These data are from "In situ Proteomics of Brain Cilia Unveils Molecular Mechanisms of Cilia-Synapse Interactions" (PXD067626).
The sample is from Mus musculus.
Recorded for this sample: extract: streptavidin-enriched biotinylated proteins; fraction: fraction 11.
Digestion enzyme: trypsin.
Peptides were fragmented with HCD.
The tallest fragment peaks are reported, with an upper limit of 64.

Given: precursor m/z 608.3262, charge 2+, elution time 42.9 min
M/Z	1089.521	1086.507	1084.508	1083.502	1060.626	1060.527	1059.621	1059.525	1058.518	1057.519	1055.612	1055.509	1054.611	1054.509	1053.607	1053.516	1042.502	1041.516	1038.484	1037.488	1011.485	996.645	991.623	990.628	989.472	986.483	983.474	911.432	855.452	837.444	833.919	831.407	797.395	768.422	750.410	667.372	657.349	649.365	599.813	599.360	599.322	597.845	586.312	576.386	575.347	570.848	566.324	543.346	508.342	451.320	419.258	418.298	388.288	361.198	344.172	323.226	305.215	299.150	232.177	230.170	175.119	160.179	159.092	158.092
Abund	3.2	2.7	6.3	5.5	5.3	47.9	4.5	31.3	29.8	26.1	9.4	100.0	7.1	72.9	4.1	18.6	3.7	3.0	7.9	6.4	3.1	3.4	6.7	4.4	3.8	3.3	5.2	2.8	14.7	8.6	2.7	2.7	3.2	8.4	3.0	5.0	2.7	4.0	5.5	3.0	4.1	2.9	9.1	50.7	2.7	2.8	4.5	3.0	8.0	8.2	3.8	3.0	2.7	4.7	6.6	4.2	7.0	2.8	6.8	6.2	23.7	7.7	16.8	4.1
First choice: (tmtpro)-NFTTSWR
ID confidence: near certain
Elemental formula: C49[13C]7H83N13[15N]2O15; Calculated mass: 1214.6369 Da; Precursor mass error: +0.8 ppm; Matched intensity: 19%; Neutral mass: 1214.638 Da; Stretches of unproven order: none
Fragment annotation:
  175.119 y1 +R
  361.198 y2 +W
  797.395 y6
  419.258 b1 +(tmtpro)-N
  566.324 b2 +F
  667.372 b3 +T
  768.422 b4 +T
  855.452 b5 +S
  158.092 y1-NH3
  344.172 y2-NH3
  649.365 b3-H2O
  750.410 b4-H2O
  837.444 b5-H2O
  599.322 precursor-H2O++
  599.813 precursor-NH3++
  159.092 immonium W
  305.215 whole tag